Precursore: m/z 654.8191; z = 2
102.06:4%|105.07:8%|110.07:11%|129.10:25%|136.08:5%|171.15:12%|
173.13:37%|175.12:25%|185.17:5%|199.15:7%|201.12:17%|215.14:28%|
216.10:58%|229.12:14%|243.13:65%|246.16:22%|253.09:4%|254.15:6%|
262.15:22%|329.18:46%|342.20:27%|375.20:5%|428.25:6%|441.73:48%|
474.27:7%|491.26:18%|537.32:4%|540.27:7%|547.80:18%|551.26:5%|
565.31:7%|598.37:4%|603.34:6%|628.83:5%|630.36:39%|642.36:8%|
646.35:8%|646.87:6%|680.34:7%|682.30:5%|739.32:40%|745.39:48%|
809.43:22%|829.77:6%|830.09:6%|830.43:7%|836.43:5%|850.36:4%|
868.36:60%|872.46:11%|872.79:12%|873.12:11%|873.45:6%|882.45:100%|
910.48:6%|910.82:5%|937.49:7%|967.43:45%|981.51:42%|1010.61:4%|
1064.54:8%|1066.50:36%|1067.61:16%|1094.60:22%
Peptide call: LEVVEGMNFDR 99%
Modifications: none | Calculated monoisotopic mass: 1307.6180 Da | Bonds covered: 7 of 10 | Neutral mass: 1307.624 Da
Matched peaks: 243.13 -> b2+; 868.36 -> y7+; 967.43 -> y8+; 739.32 -> y6+; 1066.50 -> y9+; 215.14 -> a2+; 342.20 -> b3+; 175.12 -> y1+; 551.26 -> y4+; 682.30 -> y5+; 102.06 -> Imm-E; 850.36 -> y7-H2O+

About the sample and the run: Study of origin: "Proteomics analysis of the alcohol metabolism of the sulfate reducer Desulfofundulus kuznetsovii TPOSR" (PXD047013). This sample is of Desulfofundulus sp. TPOSR origin. Experimental condition: strain: TPOSR (DSM 110707); genome: GCF_011393055.1; material: cells; treatment: lactate (20 mM) as electron donor; time: mid-exponential phase. Protein digestion was performed with trypsin. Instrument = Orbitrap Exploris 480; fragmentation = HCD.